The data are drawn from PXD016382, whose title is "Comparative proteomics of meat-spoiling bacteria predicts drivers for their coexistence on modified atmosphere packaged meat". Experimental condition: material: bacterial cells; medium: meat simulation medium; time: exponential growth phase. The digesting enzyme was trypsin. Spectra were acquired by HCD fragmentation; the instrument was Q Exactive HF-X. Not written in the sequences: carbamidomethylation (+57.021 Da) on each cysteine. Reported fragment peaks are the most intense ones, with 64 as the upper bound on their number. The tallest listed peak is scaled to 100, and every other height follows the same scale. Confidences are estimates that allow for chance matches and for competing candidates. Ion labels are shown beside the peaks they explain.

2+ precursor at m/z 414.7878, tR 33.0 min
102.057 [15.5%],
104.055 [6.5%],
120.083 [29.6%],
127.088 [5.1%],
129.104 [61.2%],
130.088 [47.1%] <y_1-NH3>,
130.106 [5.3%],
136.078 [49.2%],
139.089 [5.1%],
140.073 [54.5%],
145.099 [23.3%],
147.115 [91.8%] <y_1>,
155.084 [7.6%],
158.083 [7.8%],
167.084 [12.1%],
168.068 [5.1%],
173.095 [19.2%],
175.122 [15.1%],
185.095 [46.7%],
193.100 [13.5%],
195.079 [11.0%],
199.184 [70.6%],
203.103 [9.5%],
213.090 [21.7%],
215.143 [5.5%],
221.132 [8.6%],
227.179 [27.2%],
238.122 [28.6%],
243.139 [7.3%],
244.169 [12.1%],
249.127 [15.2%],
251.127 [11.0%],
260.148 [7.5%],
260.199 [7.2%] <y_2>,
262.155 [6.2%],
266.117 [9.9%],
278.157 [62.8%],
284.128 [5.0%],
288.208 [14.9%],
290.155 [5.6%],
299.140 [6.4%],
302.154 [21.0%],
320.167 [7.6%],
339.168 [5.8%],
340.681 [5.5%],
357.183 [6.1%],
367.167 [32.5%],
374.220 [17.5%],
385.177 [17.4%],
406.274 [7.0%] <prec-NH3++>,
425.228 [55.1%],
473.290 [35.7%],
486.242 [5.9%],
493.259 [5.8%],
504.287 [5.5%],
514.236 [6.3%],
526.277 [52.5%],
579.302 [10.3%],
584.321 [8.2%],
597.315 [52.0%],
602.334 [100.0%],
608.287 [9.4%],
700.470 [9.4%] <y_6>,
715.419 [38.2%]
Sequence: KEVVLLK
Posterior probability: 0.70
Could also be: TILQLLK - 0.10; KLVEVLK - 0.05